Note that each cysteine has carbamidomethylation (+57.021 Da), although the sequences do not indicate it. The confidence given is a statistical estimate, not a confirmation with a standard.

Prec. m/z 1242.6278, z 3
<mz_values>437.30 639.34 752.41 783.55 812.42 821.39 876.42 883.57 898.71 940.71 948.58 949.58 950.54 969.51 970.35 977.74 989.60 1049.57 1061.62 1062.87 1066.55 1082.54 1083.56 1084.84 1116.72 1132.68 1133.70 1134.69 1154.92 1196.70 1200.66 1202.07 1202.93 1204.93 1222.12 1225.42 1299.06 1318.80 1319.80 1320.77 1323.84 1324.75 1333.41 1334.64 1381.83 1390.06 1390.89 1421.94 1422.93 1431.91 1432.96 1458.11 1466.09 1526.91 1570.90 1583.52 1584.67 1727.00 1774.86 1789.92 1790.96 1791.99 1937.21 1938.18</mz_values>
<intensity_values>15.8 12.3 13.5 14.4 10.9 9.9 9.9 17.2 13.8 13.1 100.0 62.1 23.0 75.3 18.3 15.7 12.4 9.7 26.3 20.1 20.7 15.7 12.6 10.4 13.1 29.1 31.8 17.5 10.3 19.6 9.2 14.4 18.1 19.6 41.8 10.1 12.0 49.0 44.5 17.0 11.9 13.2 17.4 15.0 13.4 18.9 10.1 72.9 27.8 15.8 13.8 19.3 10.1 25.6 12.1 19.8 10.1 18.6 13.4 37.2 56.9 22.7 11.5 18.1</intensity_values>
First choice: IM[Oxidation]SVDLHAAQIQGFFDGPVDHLWALPVLSDYVR
Match probability: 0.90
PTMs: oxidation on M2
Formula: C172H257N43O48S
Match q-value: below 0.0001
Taxon: Cutibacterium granulosum
Measured neutral mass: 3724.862 Da
What each peak is:
* 437.30 = y3 +YVR
* 639.34 = y5 +SD
* 752.41 = y6 +L
* 948.58 = y8 +PV
* 1061.62 = y9 +L
* 1132.68 = y10 +A
* 1318.80 = y11 +W
* 1431.91 = y12 +L
* 940.71 = y16++
* 1937.21 = y17 +G
* 969.51 = y17++
* 1202.07 = y21++
* 1421.94 = y25++
* 1458.11 = y26++ +A
* 812.42 = b7
* 883.57 = b8 +A
* 1082.54 = b10 +AQ
* 1323.84 = b12 +IQ
* 1789.92 = b16
* 1204.93 = b22++
* 1333.41 = b24++ +WA
* 1390.06 = b25++ +L
* 1727.00 = b31++
* 949.58 = y8 isotope
* 1083.56 = b10 isotope
* 1319.80 = y11 isotope
* 1432.96 = y12 isotope

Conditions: Species sampled: Cutibacterium granulosum DSM 20700. Digested with trypsin. MS2 spectra: CID, acquired on Orbitrap Fusion Lumos. Fragment m/z values are accurate only to about 0.5.